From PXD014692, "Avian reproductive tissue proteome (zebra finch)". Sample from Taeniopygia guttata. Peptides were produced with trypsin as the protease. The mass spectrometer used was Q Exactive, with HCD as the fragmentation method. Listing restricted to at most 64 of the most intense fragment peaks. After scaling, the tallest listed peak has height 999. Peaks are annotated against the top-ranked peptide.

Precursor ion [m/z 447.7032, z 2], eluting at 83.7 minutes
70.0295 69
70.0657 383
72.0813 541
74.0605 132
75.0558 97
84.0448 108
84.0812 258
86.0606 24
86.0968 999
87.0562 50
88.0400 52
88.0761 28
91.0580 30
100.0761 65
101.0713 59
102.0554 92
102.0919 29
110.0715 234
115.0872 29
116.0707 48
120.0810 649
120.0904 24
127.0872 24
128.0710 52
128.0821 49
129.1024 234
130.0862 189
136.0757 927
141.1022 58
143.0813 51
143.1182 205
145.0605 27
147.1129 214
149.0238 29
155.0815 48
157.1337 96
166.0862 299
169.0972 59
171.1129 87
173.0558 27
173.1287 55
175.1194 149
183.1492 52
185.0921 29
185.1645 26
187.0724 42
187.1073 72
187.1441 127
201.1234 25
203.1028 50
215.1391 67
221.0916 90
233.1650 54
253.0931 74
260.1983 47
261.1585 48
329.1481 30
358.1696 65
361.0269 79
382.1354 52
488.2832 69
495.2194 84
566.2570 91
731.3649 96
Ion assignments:
* 84.04 = E-H2O immonium
* 86.10 = L/I immonium
* 88.04 = D immonium
* 102.06 = E immonium
* 110.07 = H immonium
* 120.08 = F immonium
* 136.08 = Y immonium
* 166.09 = y1
* 253.09 = b2
* 329.15 = y2
* 382.14 = b3
* 495.22 = b4
* 566.26 = b5
Candidates, best first:
* HDELAYF (confidence 90%)
Intensity explained: 45%; Bond coverage: 5 of 6; Neutral mass: 893.392 Da; Residues the ladder does not order: H1-D2